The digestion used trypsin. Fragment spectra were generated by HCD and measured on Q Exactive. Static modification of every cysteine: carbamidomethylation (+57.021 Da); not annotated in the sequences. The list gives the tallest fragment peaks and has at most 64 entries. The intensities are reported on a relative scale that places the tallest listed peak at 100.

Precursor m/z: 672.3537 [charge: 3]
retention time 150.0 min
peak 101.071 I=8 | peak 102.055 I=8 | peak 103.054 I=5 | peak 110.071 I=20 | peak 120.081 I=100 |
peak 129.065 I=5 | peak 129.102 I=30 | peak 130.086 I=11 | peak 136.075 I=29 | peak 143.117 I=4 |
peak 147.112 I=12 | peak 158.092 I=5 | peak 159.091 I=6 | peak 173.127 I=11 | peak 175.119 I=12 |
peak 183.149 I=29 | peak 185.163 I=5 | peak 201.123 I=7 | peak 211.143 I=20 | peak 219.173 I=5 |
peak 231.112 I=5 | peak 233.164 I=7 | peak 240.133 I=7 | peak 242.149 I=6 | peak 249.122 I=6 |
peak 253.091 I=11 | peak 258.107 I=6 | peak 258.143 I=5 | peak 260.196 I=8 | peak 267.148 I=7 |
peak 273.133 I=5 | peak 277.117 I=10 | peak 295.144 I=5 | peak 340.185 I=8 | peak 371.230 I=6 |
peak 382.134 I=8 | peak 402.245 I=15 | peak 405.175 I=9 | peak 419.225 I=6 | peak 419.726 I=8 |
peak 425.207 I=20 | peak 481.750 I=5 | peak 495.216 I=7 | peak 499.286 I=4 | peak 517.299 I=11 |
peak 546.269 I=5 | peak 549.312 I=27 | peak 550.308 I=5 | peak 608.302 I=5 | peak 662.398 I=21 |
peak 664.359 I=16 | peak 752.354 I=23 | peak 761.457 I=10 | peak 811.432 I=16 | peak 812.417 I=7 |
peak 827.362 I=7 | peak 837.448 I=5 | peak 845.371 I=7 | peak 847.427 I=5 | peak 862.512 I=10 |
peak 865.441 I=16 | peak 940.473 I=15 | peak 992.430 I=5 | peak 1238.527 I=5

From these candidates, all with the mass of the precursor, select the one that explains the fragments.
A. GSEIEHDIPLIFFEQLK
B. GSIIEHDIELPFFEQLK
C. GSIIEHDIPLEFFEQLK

C, that is, GSIIEHDIPLEFFEQLK. b and y ions that find a matching peak: 6 for A, 9 for B and 11 for C.

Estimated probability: 99%
Explained peaks:
147.112 → y(1)
260.196 → y(2)
517.299 → y(4)
664.359 → y(5)
811.432 → y(6)
940.473 → y(7)
258.143 → b(3)
371.230 → b(4)
752.354 → b(7)
865.441 → b(8)
481.750 → b(9)++
129.102 → y(1)-H2O
130.086 → y(1)-NH3
499.286 → y(4)-H2O
240.133 → b(3)-H2O
847.427 → b(8)-H2O
837.448 → a(8)
340.185 → internal-PLE
382.134 → internal-EHD
405.175 → internal-FEQ
495.216 → internal-IEHD
101.071 → Imm-Q
102.055 → Imm-E
110.071 → Imm-H
120.081 → Imm-F